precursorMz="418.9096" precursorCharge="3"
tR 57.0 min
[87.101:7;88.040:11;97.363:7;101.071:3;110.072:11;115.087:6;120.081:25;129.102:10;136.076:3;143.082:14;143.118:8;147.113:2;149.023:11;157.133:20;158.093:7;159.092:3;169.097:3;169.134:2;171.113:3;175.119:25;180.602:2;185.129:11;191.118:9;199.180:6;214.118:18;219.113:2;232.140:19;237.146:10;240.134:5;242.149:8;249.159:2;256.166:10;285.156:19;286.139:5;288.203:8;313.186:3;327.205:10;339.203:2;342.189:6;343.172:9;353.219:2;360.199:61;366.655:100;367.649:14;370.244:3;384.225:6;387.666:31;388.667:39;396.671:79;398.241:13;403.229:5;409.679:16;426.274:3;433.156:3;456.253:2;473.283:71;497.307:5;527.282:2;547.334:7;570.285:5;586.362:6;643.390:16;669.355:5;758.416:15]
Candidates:
1. IAAAAVDGLIQGR, 0.99
Theoretical neutral mass: 1253.7092 Da | Mass error: -1.8 ppm | Matched intensity: 46% | Measured neutral mass: 1253.707 Da
Fragment matches: 88.040 is immonium D; 101.071 is immonium Q; 157.133 is a2; 158.093 is y1-NH3; 175.119 is y1; 180.602 is y3²⁺; 185.129 is b2; 214.118 is int. AAA; 232.140 is y2; 237.146 is y4²⁺; 242.149 is int. AAV; 256.166 is b3; 285.156 is int. AAAA; 286.139 is int. AVD; 313.186 is int. AAAV; 327.205 is b4; 342.189 is y3-H2O; 343.172 is y3-NH3; 360.199 is y3; 370.244 is a5; 398.241 is b5; 456.253 is y4-NH3; 473.283 is y4; 497.307 is b6; 586.362 is y5; 643.390 is y6; 669.355 is b8; 758.416 is y7

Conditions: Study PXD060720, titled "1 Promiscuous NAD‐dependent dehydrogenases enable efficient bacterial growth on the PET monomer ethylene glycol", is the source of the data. The sample analysed here came from Paracoccus denitrificans SD1. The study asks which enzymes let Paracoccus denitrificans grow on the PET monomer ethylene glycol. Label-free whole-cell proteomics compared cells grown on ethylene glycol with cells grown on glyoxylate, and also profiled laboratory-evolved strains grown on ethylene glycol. The sample: material: cells. Proteins were proteolysed with trypsin. Instrument = Orbitrap Exploris 480; fragmentation = HCD.